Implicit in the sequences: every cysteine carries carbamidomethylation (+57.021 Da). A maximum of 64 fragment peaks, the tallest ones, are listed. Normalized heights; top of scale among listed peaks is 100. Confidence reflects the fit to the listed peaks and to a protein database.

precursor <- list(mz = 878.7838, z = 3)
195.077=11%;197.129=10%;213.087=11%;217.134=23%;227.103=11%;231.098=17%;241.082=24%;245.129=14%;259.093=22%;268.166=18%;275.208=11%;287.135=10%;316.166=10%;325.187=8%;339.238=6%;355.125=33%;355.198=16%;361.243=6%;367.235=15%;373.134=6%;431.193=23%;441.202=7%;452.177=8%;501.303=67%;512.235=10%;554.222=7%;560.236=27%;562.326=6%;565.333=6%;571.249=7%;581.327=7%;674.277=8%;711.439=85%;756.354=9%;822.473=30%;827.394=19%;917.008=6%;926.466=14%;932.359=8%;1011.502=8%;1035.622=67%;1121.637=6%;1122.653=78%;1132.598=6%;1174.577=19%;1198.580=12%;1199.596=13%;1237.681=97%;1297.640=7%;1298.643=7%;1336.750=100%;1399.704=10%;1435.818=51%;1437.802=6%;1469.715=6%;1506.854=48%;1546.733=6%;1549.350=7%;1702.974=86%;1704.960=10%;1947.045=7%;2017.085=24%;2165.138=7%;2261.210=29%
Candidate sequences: {"EENPFADEPVAVVDSPVQPLPEKK": "confident, 99%"}
Modifications: none | Chemical formula: C118H184N28O40 | Explained intensity: 77% | Neutral mass: 2633.330 Da | Residues the ladder does not order: F5-A6, D7-E8, P9-V10, P16-Q18, P19-L20, P21-E22
Peak annotations: [(1336.750, "y12"), (1237.681, "y11"), (1702.974, "y16"), (711.439, "y6"), (1122.653, "y10"), (501.303, "y4"), (1035.622, "y9"), (1435.818, "y13"), (1506.854, "y14"), (355.125, "b3-H2O"), (822.473, "y7-NH3"), (560.236, "int(PFADE)"), (241.082, "b2-H2O"), (431.193, "int(PFAD)"), (217.134, "int(PF-CO)"), (259.093, "b2"), (268.166, "int(PVA)"), (231.098, "a2"), (355.198, "int(PEK)"), (367.235, "int(PVAV)"), (245.129, "int(PF)"), (275.208, "y2"), (227.103, "int(EP)"), (316.166, "int(PFA)"), (197.129, "int(PV)"), (325.187, "int(PVQ)"), (452.177, "b4-H2O"), (932.359, "b8"), (581.327, "int(PVAVVD)"), (441.202, "int(DEPV)"), (1947.045, "y18"), (2165.138, "y20"), (373.134, "b3"), (565.333, "int(PLPEK)")]

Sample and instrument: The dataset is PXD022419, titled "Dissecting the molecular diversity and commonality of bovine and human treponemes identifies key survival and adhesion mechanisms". Conditions of this sample: organism: Treponema phagedenis; material: cell pellet. Peptides were generated by digestion with trypsin. Spectra from Q Exactive.